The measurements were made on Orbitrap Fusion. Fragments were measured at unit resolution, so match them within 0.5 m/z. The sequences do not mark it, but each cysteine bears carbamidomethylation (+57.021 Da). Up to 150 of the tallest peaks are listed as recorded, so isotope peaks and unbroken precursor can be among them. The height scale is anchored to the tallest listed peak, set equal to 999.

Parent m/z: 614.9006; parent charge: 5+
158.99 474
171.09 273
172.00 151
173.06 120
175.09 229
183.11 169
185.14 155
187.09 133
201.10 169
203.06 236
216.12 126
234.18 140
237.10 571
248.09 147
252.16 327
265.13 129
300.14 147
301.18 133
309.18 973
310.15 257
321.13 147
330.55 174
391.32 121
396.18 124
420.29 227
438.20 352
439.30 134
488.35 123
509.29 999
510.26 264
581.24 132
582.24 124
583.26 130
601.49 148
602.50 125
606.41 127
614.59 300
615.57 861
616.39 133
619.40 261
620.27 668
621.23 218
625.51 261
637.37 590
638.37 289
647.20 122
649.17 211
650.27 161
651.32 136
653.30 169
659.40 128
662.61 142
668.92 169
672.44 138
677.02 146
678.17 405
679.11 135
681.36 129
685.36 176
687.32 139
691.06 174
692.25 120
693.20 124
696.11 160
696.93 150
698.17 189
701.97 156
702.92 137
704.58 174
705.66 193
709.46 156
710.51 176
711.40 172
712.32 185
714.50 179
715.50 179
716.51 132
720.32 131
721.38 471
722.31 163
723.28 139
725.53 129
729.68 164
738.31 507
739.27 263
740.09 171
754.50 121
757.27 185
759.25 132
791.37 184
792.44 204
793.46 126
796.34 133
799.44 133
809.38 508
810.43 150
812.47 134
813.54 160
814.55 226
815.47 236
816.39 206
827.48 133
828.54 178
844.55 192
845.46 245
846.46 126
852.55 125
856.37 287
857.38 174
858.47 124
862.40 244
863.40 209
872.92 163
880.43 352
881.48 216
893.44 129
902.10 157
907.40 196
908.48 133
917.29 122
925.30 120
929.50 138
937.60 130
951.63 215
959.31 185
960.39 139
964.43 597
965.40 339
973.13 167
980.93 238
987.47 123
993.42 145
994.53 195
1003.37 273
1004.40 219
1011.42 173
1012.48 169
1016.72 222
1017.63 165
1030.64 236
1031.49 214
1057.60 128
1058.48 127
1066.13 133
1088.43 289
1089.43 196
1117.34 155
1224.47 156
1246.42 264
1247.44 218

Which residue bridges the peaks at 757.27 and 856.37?
Taking the difference yields 99.10, in agreement with valine (V), residue mass 99.07.

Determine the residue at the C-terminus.
Lysine [K].

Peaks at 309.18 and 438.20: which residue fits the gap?
A difference of 129.02 is observed; it matches glutamate (E), residue mass 129.04.

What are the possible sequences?
1. SADSDR[Label:13C(6)15N(4)]DVFNEK[Label:13C(6)15N(2)]PSK[Label:13C(6)15N(2)]EEVMAATQAEGPK[Label:13C(6)15N(2)]	99%

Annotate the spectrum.
- 158.99: b2
- 234.18: y2-H2O
- 252.16: y2
- 309.18: y3
- 438.20: y4
- 439.30: y4 isotope
- 509.29: y5
- 510.26: y5 isotope
- 620.27: y12^2+ or y6-NH3
- 637.37: y6
- 638.37: y6 isotope
- 720.32: y7-H2O
- 738.31: y7
- 757.27: b7
- 791.37: y8-H2O
- 796.34: y15^2+
- 809.38: y8
- 810.43: y8 isotope
- 856.37: b8
- 857.38: b8 isotope
- 862.40: y9-H2O
- 880.43: y9
- 881.48: y9 isotope
- 980.93: b17^2+
- 993.42: y10-H2O
- 1003.37: b9
- 1004.40: b9 isotope
- 1011.42: y10
- 1030.64: b18^2+
- 1246.42: b11
- 1247.44: b11 isotope

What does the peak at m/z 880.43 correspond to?
The peak at m/z 880.43 is assigned to y9, which represents the last 9 residues (AATQAEGPK), charge 1+.

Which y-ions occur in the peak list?
y2, y3, y4, y5, y6, y7, y8, y9, y10 and y15.

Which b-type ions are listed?
b2, b7, b8, b9, b11, b17 and b18.

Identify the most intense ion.
m/z 509.29 is labelled y5, which refers to the last 5 residues (AEGPK), charge 1+.